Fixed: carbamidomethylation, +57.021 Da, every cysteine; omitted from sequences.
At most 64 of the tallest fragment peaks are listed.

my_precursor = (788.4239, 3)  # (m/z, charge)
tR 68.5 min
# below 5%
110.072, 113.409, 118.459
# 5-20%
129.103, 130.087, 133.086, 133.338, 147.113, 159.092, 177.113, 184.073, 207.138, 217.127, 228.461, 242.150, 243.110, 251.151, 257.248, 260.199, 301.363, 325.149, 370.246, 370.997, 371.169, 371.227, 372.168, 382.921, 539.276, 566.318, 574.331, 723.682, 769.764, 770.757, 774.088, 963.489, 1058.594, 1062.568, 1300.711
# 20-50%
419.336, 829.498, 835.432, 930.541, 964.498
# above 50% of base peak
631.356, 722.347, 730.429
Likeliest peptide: IHAGDEVIQVNQQTVVGWQLK via the M+1 peak
Est. probability: 0.90
Could also be: -
Modifications: none | Chemical formula: C105H168N30O32 | Measured neutral mass: 2362.250 Da (M+1 peak) | Residues whose order the peaks leave open: I1-H2, A3-V7, N11-Q12, W18-Q19
Fragment ions: y1 at 147.113, y2 at 260.199, y4 at 574.331, y5 at 631.356, y6 at 730.429, y7 at 829.498, y8 at 930.541, y9 at 1058.594, y11 at 1300.711, b2 at 251.151, b7 at 722.347, b8 at 835.432, b9 at 963.489, b10 at 1062.568, y1-18 at 129.103, y1-17 at 130.087, y3-18 at 370.246, y3-17 at 371.227, internal-IQ at 242.150, internal-NQ at 243.110, internal-NQQ at 371.169, internal-GWQ at 372.168, imm(H) at 110.072, imm(W) at 159.092, b9 M+1 at 964.498

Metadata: The sample is from Homo sapiens. The proteins were cleaved with trypsin. Peptide fragmentation: HCD.